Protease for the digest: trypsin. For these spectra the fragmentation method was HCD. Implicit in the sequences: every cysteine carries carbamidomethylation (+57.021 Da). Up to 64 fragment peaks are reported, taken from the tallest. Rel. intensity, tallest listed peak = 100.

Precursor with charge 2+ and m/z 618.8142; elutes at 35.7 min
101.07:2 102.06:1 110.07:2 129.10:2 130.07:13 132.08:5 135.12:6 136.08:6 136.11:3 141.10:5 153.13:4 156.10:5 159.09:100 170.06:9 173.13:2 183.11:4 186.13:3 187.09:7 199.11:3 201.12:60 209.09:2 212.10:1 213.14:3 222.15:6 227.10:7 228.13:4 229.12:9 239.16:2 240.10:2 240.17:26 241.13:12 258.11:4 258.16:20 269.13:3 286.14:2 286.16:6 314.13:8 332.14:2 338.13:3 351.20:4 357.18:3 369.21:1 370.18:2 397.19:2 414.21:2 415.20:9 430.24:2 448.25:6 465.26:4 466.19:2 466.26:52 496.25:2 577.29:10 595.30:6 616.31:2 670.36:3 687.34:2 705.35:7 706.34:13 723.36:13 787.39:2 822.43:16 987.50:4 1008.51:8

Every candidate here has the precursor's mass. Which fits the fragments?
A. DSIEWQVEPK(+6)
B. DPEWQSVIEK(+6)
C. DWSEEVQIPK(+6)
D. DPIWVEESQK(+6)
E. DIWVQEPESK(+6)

Candidate E. The number of matched b and y ions is 1 for A, 2 for B, 1 for C, 1 for D and 10 for E.

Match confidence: confident, 99%
Interpreted peaks: 101.07 Imm-Q, 102.06 Imm-E, 135.12 y1-18, 136.11 y1-17, 153.13 y1, 159.09 Imm-W, 199.11 int(EP-28), 201.12 a2, 209.09 int(EP-18), 222.15 y2-18, 227.10 int(EP), 228.13 int(VQ), 229.12 b2, 240.10 int(QE-18), 240.17 y2, 258.11 int(QE), 258.16 int(WV-28), 286.16 int(WV), 314.13 int(PES), 351.20 y3-18, 357.18 int(VQE), 369.21 y3, 397.19 b3-18, 414.21 int(WVQ), 415.20 b3, 448.25 y4-18, 466.26 y4, 577.29 y5-18, 595.30 y5, 705.35 y6-18, 706.34 y6-17, 723.36 y6, 822.43 y7, 1008.51 y8